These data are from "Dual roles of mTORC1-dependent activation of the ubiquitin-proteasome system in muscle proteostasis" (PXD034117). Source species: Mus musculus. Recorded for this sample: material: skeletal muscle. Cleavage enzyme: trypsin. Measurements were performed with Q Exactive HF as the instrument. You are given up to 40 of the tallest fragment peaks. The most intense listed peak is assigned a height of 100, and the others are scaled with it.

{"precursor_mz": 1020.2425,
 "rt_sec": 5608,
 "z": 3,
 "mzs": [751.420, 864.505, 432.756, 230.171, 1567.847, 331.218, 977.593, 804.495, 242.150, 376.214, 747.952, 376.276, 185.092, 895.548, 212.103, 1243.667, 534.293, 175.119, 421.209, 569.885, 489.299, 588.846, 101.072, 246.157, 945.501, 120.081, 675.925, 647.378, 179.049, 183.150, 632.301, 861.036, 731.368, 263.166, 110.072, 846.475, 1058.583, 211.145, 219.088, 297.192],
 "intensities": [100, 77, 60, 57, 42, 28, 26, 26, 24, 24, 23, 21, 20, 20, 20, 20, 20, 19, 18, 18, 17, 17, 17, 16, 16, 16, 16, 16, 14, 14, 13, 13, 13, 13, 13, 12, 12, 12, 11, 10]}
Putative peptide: [TMT6plex]-TPPPELLQALTTPGGLGQLTLVQEEAR - 90%
Modified residues: a TMT 6/10/11-plex tag on the N-terminus | Molecular formula: C133[13C]4H229N34[15N]O43 | Precursor mass error: +4.7 ppm | Matched intensity: 59% | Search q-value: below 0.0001 | Order not fixed by the main ion series: P2-E5, Q8-T12, P13-L16, G17-Q18, T20-L21, Q23-E25
Interpreted peaks: immonium Q 101.072, y1 175.119, internal PGG 212.103, tag ion 230.171, internal LQ 242.150, y2 246.157, b1 331.218, internal PPPE 421.209, internal PPPEL 534.293, y5 632.301, internal PPPELL 647.378, y6 731.368, b5 751.420, b6 864.505, y8 945.501, b7 977.593, y9 1058.583, y11 1243.667, y15 1567.847